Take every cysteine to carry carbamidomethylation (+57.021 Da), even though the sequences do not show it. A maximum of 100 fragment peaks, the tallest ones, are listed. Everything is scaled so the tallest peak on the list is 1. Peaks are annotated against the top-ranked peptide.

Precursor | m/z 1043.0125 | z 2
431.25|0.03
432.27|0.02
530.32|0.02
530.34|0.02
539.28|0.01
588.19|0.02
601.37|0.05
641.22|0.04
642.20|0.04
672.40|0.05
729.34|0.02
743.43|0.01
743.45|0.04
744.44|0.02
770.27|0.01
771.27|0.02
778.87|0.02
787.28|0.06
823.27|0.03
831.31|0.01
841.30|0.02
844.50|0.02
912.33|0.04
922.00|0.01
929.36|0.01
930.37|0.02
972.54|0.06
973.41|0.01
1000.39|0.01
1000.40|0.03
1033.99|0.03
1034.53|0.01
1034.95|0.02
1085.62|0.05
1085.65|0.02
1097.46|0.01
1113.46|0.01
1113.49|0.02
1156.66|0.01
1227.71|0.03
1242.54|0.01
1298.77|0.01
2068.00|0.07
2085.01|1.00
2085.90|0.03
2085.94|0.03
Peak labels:
| m/z | ion |
|---|---|
| 431.25 | y4 |
| 530.32 | y5 |
| 601.37 | y6 |
| 672.40 | y7 |
| 743.45 | y8 |
| 844.50 | y9 |
| 972.54 | y10 |
| 1085.62 | y11 |
| 1156.66 | y12 |
| 1227.71 | y13 |
| 588.19 | b5 |
| 787.28 | b7 |
| 929.36 | b9 |
| 1000.40 | b10 |
| 1113.49 | b11 |
| 641.22 | b6-H2O |
| 642.20 | b6-NH3 |
| 770.27 | b7-NH3 |
| 841.30 | b8-NH3 |
| 912.33 | b9-NH3 |
| 1033.99 | parent-H2O^2 |
| 2085.01 | parent |
Call: QDNDDAQAAALQTAAAVGVQK (prob. 0.99)
Modifications: none
Chemical formula: C85H141N27O34
Calculated mass: 2084.0134 Da
Mass error: -1.4 ppm
Matched intensity: 79%
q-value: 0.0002
Protein: Efflux RND transporter periplasmic adaptor subunit (CA606_11515, A0A290MLH1)
Location: 143-163
Taxon: Caulobacter vibrioides
Measured neutral mass: 2084.010 Da

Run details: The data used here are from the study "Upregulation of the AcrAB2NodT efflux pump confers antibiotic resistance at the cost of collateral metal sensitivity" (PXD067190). The origin of the sample is Caulobacter vibrioides. The sample: material: whole cells (total protein fraction). The digest was prepared with trypsin. The data come from timsTOF Pro.